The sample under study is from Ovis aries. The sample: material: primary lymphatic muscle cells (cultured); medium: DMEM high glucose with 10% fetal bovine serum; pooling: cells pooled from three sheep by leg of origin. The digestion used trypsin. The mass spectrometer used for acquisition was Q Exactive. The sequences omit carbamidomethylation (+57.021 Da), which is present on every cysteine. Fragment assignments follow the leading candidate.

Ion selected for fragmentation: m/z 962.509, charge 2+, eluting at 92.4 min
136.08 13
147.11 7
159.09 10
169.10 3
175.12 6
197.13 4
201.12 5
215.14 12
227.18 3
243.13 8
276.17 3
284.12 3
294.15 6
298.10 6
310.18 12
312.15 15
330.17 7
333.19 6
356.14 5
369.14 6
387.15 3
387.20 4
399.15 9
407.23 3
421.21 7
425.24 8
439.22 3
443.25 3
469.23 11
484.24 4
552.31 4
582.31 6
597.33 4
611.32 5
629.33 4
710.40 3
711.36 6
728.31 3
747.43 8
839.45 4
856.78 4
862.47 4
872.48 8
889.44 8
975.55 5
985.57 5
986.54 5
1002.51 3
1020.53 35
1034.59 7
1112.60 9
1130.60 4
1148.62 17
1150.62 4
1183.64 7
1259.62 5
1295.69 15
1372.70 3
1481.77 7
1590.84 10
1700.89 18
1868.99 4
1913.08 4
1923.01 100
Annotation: 136.08 imm Y, 147.11 y1, 159.09 imm W, 201.12 internal IS, 215.14 a2, 227.18 internal LI, 243.13 b2, 276.17 internal FK, 310.18 y2, 312.15 b3-H2O, 330.17 b3, 356.14 internal PEE, 387.20 internal SLW, 421.21 y3-H2O, 425.24 b4-H2O, 439.22 y3, 443.25 b4, 469.23 internal PEEL, 484.24 internal KPEE, 552.31 y4, 582.31 internal PEELI, 611.32 b5-H2O, 629.33 b5, 711.36 internal PEELIE, 889.44 b14(2+), 1002.51 y8-H2O, 1020.53 y8, 1130.60 b9, 1148.62 y9, 1259.62 b10, 1295.69 y10, 1372.70 b11, 1481.77 y11
Assignment: EISLWFKPEELIEYK
Posterior probability: 99%
Modified residues: none
Formula: C93H138N18O26
Theoretical neutral mass: 1923.0030 Da
Matched intensity: 49%
Bonds covered: 12 of 14
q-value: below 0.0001
Precursor neutral mass: 1923.003 Da